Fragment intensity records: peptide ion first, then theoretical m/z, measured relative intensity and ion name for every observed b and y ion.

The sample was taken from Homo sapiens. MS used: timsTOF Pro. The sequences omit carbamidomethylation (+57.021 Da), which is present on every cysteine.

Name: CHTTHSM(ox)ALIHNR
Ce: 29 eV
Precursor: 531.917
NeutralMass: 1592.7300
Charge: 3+
masses: [298.097,362.645,479.250,539.305,648.828,652.389,653.295,723.426,870.461,942.356,957.493]
heights: [72,100,40,52,91,38,13,9,53,67,41]
ann: ["b2","b6++","y8++","y4","y11++","y5","b11++","y6","y7","b8","y8"]

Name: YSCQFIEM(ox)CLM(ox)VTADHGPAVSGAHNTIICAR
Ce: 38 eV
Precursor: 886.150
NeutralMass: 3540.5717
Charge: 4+
masses: [406.187,411.133,424.226,492.756,519.271,528.274,539.192,600.301,632.355,649.835,686.260,733.403,733.880,762.391,799.344,830.920,847.445,923.953,928.387,974.476,984.504,1024.010,1097.528,1199.595,1234.086,1298.663,1372.125]
heights: [20,55,59,73,100,83,72,64,73,58,85,9,35,55,44,91,12,34,43,14,25,68,45,23,58,21,19]
ann: ["y3","b3","y7++","y8++","y4","y9++","b4","y11++","y5","y12++","b5","y6","y14++","y15++","b6","y16++","y7","y18++","b7","y19++","y8","y20++","y21++","y11","y23++","y12","y25++"]

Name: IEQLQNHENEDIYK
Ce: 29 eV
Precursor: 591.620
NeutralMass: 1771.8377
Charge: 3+
masses: [243.134,310.176,371.193,423.260,524.241,538.287,581.262,612.335,645.291,667.330,675.800,701.833,765.863,781.373,813.873,830.384,910.415,1047.474,1161.517,1289.576,1402.660]
heights: [43,62,63,21,42,48,41,22,35,15,7,46,63,39,35,100,40,29,23,7,33]
ann: ["b2","y2","b3","y3","y8++","y4","y9++","b5","y10++","y5","b11++","y11++","y12++","y6","b13++","y13++","y7","y8","y9","y10","y11"]

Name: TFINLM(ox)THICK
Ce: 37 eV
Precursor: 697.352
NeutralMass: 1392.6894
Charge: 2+
masses: [249.123,307.143,362.207,420.228,557.286,589.334,658.334,805.370,974.476,1032.496]
heights: [100,89,52,44,46,61,63,31,26,62]
ann: ["b2","y2","b3","y3","y4","b5","y5","y6","b8","y8"]

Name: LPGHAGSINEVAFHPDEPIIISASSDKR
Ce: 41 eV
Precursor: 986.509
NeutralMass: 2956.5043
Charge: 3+
masses: [303.214,405.224,424.225,432.233,476.262,488.746,620.315,663.342,715.862,715.878,733.399,750.374,821.902,832.934,847.442,906.468,941.987,991.492,991.521,1056.042,1075.553,1104.576,1146.590,1186.679,1241.632,1293.659,1328.156,1374.191,1392.204,1430.718,1527.801]
heights: [60,73,23,73,29,44,50,61,74,12,33,51,100,80,46,53,14,96,62,59,23,66,27,27,86,60,59,41,47,56,38]
ann: ["y2","b4","b9++","y8++","b5","b10++","b7","y6","b14++","y13++","b8","y7","b16++","y15++","b9","y16++","y17++","b19++","y18++","y19++","b11","b21++","b12","y11","y23++","b13","b26++","y26++","b27++","b14","y14"]

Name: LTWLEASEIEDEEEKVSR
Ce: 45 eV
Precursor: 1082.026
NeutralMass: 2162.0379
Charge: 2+
masses: [262.151,361.219,401.218,489.314,514.302,618.357,643.345,714.382,747.400,876.442,930.457,991.469,1043.541,1120.512,1233.596,1416.653,1449.670]
heights: [97,52,45,41,100,42,86,77,95,70,83,77,77,66,19,38,56]
ann: ["y2","y3","b3","y4","b4","y5","b5","b6","y6","y7","b8","y8","b9","y9","y10","b12","y12"]

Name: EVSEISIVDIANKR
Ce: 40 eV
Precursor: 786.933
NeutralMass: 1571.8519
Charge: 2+
masses: [303.214,445.193,488.294,558.277,601.378,645.309,716.405,815.473,928.557,1015.589,1128.674,1344.748]
heights: [43,19,57,33,52,28,52,42,51,100,20,48]
ann: ["y2","b4","y4","b5","y5","b6","y6","y7","y8","y9","y10","y12"]

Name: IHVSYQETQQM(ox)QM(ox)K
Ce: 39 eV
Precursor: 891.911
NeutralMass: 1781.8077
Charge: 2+
masses: [251.150,350.219,422.207,437.251,569.242,600.314,697.301,728.373,825.359,857.415,926.407,958.463,1055.450,1086.521,1183.508,1214.580,1433.604]
heights: [100,50,53,52,36,39,21,16,16,37,22,54,8,15,18,51,19]
ann: ["b2","b3","y3","b4","y4","b5","y5","b6","y6","b7","y7","b8","y8","b9","y9","b10","y11"]

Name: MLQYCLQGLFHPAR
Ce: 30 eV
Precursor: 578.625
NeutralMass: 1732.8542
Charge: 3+
masses: [240.638,245.132,343.209,373.190,463.254,480.268,519.796,536.254,599.811,627.336,681.343,740.420,745.372,797.442,809.368,925.500,1038.584,1198.615]
heights: [86,46,75,10,62,91,40,11,86,51,48,54,18,100,22,61,48,9]
ann: ["y4++","b2","y3","b3","y8++","y4","y9++","b4","y10++","y5","y11++","y6","y12++","y7","b6","y8","y9","y10"]

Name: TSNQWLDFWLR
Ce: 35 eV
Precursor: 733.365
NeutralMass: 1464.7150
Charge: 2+
masses: [288.203,303.130,431.188,474.282,617.268,621.351,730.352,736.378,845.379,849.462,992.447,1035.541,1163.600,1277.643,1364.675]
heights: [24,31,75,32,29,60,11,57,12,100,16,34,19,16,11]
ann: ["y2","b3","b4","y3","b5","y4","b6","y5","b7","y6","b8","y7","y8","y9","y10"]

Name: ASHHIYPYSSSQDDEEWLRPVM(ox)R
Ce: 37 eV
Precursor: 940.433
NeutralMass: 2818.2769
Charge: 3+
masses: [296.135,433.194,487.274,518.276,546.278,551.795,616.316,709.342,1055.979,1056.490,1137.510,1194.052,1262.582]
heights: [55,63,45,50,85,78,52,80,69,45,50,35,100]
ann: ["b3","b4","y7++","y4","b5","y8++","y9++","b6","y17++","b9","y18++","y19++","y20++"]

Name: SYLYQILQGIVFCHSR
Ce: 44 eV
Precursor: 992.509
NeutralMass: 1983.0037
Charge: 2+
masses: [251.103,262.151,364.187,399.210,527.250,559.241,655.309,706.309,768.393,805.377,881.477,918.461,975.483,1009.535,1066.557,1103.542,1179.641,1216.625,1329.710,1457.768]
heights: [39,30,40,47,23,55,39,84,100,53,53,22,39,16,33,76,30,70,43,49]
ann: ["b2","y2","b3","y3","b4","y4","b5","y5","b6","y6","b7","y7","y8","b8","b9","y9","b10","y10","y11","y12"]